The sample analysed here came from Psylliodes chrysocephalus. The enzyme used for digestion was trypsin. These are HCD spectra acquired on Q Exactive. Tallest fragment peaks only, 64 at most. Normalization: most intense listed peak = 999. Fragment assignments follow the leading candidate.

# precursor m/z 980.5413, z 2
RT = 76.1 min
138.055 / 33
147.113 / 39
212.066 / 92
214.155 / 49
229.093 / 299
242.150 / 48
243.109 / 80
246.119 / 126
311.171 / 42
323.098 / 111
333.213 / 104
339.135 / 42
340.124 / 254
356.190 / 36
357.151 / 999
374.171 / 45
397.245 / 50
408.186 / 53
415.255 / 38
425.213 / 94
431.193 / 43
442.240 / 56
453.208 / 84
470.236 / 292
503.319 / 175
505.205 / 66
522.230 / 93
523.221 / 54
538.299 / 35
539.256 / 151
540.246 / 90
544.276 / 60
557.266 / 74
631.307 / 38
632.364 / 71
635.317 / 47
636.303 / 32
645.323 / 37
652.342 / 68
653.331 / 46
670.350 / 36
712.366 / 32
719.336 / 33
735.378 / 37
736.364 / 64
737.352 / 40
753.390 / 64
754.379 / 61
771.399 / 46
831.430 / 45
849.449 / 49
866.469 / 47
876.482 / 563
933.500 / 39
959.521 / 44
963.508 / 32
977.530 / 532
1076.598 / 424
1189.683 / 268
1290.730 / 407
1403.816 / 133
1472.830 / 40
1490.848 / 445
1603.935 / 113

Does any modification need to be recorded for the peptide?
None.

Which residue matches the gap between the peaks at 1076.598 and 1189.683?
The observed gap, 113.085, agrees with the residue mass of leucine or isoleucine (L/I), 113.084.

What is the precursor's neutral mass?
1959.068 Da. Working: subtract the proton mass 1.00728 from the m/z, then multiply by 2.

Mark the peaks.
y1 +K at 147.113; y3 +SV at 333.213; y5 +GL at 503.319; y6 +E at 632.364; y8 +PF at 876.482; y9 +T at 977.530; y10 +V at 1076.598; y11 +L at 1189.683; y12 +T at 1290.730; y13 +L at 1403.816; y14 +S at 1490.848; y15 +I at 1603.935; b2 +NN at 229.093; b3 +Q at 357.151; b4 +I at 470.236; b5 +S at 557.266; b6 +L at 670.350; b7 +T at 771.399; y9-H2O at 959.521; y14-H2O at 1472.830; b2-NH3 at 212.066; b3-NH3 at 340.124; b4-NH3 at 453.208; b5-H2O at 539.256; b5-NH3 at 540.246; b6-H2O at 652.342; b6-NH3 at 653.331; b7-H2O at 753.390; b7-NH3 at 754.379; b8-H2O at 866.469; a4 at 442.240; internal QI-CO at 214.155; internal QI at 242.150; internal NQ at 243.109; internal NQI at 356.190; internal PFE at 374.171; internal ISLT at 415.255; internal PFEG at 431.193; internal PFEGL at 544.276; internal PFEGLS at 631.307

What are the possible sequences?
NNQISLTLVTPFEGLSVK
Chance of being right: 0.99

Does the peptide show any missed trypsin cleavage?
None present.

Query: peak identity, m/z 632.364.
Peak m/z 632.364 -> y6: the last 6 residues (EGLSVK), charge 1+.

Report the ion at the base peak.
Identity of m/z 357.151: b3 - the first 3 residues (NNQ), charge 1+.

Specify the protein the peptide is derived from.
Apolipophorin (PSYICH_LOCUS3168, A0A9P0CET2), residues 3216 to 3233.